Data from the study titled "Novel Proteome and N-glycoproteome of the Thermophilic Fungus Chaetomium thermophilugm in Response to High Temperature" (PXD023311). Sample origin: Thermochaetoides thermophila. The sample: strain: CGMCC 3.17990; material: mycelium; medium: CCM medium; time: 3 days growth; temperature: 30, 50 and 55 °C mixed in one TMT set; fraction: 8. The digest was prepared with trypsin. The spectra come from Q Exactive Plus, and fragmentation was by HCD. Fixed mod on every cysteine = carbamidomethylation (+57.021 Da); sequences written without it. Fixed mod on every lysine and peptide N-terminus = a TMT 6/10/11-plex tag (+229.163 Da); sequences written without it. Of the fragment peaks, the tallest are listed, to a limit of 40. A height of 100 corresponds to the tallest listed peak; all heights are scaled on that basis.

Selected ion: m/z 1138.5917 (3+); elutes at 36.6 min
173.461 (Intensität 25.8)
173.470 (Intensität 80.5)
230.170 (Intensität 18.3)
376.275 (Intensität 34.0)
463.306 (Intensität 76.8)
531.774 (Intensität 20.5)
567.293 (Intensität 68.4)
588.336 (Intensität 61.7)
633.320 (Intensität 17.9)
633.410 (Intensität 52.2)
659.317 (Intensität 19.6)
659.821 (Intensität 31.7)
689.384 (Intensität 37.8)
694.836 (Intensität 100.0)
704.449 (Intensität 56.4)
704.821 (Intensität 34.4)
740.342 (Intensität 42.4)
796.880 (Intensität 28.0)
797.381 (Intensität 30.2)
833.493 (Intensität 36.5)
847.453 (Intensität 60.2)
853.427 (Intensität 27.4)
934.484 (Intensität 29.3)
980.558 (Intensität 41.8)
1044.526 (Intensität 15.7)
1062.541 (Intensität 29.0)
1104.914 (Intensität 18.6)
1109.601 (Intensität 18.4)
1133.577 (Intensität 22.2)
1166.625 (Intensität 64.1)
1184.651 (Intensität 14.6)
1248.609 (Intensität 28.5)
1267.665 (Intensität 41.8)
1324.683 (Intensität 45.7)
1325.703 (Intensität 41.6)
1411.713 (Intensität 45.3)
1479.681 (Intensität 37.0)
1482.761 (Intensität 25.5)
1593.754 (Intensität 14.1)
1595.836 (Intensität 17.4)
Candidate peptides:
- NMITGTSQADCAILIIASGTGEFEAGISK: 0.99
Mods: only the fixed ones
Elemental formula: C141[13C]8H247N35[15N]2O49S2
Mass error: -2.7 ppm
Explained intensity: 59%
Protein: Elongation factor 1-alpha (CTHT_0012210, G0S136)
Measured neutral mass: 3412.753 Da
Explained peaks:
463.306 y2
1166.625 y9
588.336 b3
847.453 b6
704.449 y5
633.410 y4
1324.683 y11
1411.713 y12
1267.665 y10
980.558 y7
689.384 b4
1479.681 b12
833.493 y6
376.275 y1
934.484 b7
1062.541 b8
1248.609 b10
1482.761 y13
1133.577 b9
1109.601 y8
230.170 intact tag
1595.836 y14
1044.526 b8-H2O